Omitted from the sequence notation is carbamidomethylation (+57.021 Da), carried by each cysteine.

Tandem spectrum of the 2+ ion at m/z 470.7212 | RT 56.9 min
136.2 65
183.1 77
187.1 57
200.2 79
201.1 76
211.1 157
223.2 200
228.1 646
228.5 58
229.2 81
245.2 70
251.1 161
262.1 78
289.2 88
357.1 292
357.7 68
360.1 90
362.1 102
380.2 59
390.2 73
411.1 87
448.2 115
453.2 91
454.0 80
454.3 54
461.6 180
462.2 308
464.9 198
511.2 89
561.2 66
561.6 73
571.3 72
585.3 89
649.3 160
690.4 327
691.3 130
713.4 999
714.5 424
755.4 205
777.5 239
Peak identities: a2 (223.2) | y2-17 (245.2) | b2 (251.1) | y2 (262.1) | b3-18 (362.1) | b3 (380.2) | y3 (448.2) | precursor-18(2+) (462.2) | y4 (561.2) | y5 (690.4) | y5+i (691.3) | y6 (777.5)
Candidates, best first:
1. YSEIWDK (99%)
Modified residues: none | Formula: C44H61N9O14 | Precursor error: -6.3 ppm | Backbone bonds with an ion: 5 of 6 | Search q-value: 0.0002 | Species: Prymnesium parvum | Order taken from the database: D6-K7

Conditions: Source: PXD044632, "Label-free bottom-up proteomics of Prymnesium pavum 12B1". Material from Prymnesium parvum was analysed. Sample details: strain: 12B1; material: lyophilized cell pellet; extract: tryptic peptides (urea/SDS lysate). Protease: trypsin. Recorded with CID fragmentation (instrument: Orbitrap Fusion). Fragment m/z values are accurate only to about 0.5.